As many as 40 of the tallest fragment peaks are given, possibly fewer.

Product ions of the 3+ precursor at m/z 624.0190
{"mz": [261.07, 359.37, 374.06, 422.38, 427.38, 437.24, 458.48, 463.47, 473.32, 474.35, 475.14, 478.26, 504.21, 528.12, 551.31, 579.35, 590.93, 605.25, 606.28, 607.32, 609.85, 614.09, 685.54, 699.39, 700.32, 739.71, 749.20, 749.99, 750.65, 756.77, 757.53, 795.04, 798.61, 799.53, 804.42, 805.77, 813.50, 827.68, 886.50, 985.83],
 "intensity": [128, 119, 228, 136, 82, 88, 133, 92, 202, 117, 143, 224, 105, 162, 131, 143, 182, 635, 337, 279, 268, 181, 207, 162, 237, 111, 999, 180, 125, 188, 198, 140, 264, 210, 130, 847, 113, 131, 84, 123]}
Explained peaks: 359.37: y3, 458.48: y4, 685.54: y6, 798.61: y7, 699.39: y13++, 749.20: y14++, 805.77: y15++, 261.07: b2, 473.32: b4, 886.50: b8, 756.77: b14++, 478.26: b9-H2O++
Sequence: (+43.01)-GC(+57.02)IVDANLSVLNLVIVK - 0.85 / other - 0.15
Modifications: carbamylation on the N-terminus and carbamidomethylation on C2
Chemical formula: C82H144N22O25S
Matched intensity: 42%
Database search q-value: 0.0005
Neutral mass: 1869.035 Da
Residues the ladder does not order: G1-C2, D5-L8, S9-V10, N12-L13, I15-K17

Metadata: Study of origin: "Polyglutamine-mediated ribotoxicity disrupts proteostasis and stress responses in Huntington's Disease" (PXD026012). Species in the dataset: Homo sapiens and Mus musculus. Sample conditions: method: CID, ion trap MS/MS peak list (MaxQuant). Protease: trypsin. Fragments were measured at unit resolution, so match them within 0.5 m/z.